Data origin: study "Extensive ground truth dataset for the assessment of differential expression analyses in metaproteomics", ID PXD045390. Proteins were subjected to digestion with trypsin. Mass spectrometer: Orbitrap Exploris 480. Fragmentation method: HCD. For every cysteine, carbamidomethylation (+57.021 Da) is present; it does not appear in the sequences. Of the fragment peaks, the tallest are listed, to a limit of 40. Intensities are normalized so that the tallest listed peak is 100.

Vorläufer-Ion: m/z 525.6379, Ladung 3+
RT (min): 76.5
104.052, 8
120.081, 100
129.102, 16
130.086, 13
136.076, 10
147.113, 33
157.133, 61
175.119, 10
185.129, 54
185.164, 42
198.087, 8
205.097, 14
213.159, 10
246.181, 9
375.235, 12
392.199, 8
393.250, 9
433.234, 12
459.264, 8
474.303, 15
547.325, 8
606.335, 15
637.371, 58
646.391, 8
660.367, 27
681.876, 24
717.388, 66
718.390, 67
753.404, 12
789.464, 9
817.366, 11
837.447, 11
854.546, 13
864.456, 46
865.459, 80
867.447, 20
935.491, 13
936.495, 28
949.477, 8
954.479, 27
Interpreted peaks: 185.164 = a2; 681.876 = y14(2+); 854.546 = y8; 213.159 = b2; 175.119 = y1
What it could be:
#1 VLGGEGAHGVIILSPR (0.60)